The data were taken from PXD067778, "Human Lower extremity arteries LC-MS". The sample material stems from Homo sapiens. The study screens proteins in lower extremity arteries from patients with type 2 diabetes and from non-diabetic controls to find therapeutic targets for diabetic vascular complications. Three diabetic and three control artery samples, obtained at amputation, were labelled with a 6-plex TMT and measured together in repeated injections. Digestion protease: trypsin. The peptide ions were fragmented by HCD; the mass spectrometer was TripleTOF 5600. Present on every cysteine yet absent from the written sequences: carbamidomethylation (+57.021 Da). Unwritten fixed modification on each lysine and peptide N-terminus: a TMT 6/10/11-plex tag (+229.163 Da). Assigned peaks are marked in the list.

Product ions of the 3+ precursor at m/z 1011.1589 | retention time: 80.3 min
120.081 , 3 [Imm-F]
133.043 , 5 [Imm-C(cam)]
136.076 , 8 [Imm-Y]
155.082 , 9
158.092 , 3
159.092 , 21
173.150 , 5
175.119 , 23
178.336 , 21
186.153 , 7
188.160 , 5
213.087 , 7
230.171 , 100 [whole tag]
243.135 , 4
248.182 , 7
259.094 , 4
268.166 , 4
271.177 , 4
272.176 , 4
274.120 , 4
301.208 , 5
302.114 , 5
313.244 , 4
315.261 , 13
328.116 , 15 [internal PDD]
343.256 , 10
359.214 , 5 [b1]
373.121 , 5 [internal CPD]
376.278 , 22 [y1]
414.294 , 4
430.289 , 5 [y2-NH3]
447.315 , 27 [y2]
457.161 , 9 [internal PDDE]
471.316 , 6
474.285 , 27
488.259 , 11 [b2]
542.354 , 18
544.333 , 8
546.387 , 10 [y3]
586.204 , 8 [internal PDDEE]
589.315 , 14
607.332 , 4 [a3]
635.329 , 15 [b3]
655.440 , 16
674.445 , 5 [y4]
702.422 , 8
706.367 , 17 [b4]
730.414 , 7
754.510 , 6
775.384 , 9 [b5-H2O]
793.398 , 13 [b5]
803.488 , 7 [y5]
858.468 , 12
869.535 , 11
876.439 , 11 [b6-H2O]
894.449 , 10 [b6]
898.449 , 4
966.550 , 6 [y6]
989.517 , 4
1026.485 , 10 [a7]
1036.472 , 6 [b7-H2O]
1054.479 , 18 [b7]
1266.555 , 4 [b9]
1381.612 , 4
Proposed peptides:
1. EEFASTCPDDEEIELAYEQVAK [high, 99%]
Theoretical neutral mass: 3030.4422 Da
Error: +4.2 ppm
Cleavages seen: 14 of 21
Protein match: Chloride intracellular channel protein 1 (CLIC1, O00299)
Location: 217-238
Protein's organism: Homo sapiens
Neutral mass: 3030.455 Da
Order not shown by the fragments: P8-D9, D10-A16